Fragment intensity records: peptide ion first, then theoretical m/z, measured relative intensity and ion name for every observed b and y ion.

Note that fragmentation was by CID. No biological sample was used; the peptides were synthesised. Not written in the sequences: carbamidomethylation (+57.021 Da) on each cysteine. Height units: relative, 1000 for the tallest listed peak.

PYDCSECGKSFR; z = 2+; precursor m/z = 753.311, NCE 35
261.123 ... 90 b2+ | 322.187 ... 100 y2+ | 376.150 ... 370 b3+ | 377.687 ... 90 y6++ | 409.219 ... 430 y3+
536.181 ... 110 b4+ | 537.314 ... 120 y4+ | 565.740 ... 630 y9++ | 592.721 ... 20 b10++ | 594.336 ... 360 y5+
623.213 ... 1000 b5+ | 666.255 ... 20 b11++ | 704.785 ... 770 y11++ | 883.409 ... 310 y7+ | 912.286 ... 70 b7+
969.308 ... 30 b8+ | 970.441 ... 520 y8+ | 1097.403 ... 270 b9+ | 1130.472 ... 600 y9+ | 1184.435 ... 40 b10+
1245.499 ... 570 y10+ | 1331.503 ... 80 b11+ | 1408.562 ... 70 y11+

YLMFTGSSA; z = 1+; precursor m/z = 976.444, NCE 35
408.195 ... 65 b3+ | 422.188 ... 258 y5+ | 555.264 ... 97 b4+ | 569.257 ... 452 y6+ | 656.311 ... 468 b5+
700.297 ... 516 y7+ | 713.333 ... 548 b6+ | 800.365 ... 791 b7+ | 813.381 ... 32 y8+ | 887.397 ... 1000 b8+

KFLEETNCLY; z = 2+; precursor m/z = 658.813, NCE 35
276.171 ... 15 b2+ | 295.165 ... 118 y2+ | 389.255 ... 103 b3+ | 431.719 ... 29 b7++ | 455.196 ... 74 y3+
511.734 ... 412 b8++ | 518.297 ... 235 b4+ | 568.276 ... 1000 b9++ | 647.340 ... 162 b5+ | 670.286 ... 74 y5+
748.388 ... 162 b6+ | 799.329 ... 118 y6+ | 862.430 ... 118 b7+ | 928.372 ... 118 y7+ | 1022.461 ... 397 b8+
1041.456 ... 29 y8+ | 1135.545 ... 544 b9+

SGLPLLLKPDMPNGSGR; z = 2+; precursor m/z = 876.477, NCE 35
355.198 ... 10 b4+ | 411.776 ... 10 b8++ | 460.302 ... 20 b9++ | 468.282 ... 60 b5+ | 581.366 ... 160 b6+
583.336 ... 10 b11++ | 587.290 ... 70 y6+ | 631.862 ... 10 b12++ | 642.840 ... 20 y12++ | 694.450 ... 170 b7+
718.330 ... 500 y7+ | 747.909 ... 350 y14++ | 760.911 ... 10 b15++ | 804.451 ... 30 y15++ | 822.545 ... 40 b8+
832.961 ... 40 y16++ | 833.357 ... 40 y8+ | 930.410 ... 1000 y9+ | 1034.625 ... 240 b10+ | 1058.505 ... 420 y10+
1165.665 ... 50 b11+ | 1171.589 ... 290 y11+ | 1284.673 ... 80 y12+ | 1397.757 ... 10 y13+ | 1494.810 ... 30 y14+